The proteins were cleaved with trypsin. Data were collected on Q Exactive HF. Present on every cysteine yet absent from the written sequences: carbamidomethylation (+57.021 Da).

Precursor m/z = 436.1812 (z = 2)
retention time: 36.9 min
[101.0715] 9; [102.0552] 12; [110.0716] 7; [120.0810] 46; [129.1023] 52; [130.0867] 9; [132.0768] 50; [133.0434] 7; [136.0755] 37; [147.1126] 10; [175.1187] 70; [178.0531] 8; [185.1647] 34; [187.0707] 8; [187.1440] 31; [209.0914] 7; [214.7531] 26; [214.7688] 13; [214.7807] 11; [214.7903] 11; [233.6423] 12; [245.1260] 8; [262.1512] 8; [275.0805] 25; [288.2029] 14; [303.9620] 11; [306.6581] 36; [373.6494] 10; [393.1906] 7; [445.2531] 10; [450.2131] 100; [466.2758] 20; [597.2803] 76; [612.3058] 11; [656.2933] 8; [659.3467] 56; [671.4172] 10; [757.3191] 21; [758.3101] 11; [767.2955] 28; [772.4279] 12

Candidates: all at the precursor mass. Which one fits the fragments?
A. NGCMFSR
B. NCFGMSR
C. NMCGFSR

Option B, NCFGMSR. How many b and y ions does each candidate match? 3 for A, 6 for B and 3 for C.

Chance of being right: 99%
Peak identities:
mz,ion
120.0810,imm. F
133.0434,imm. C(cam)
175.1187,y1+
245.1260,y2-NH3+
262.1512,y2+
275.0805,b2+
393.1906,y3+
450.2131,y4+
597.2803,y5+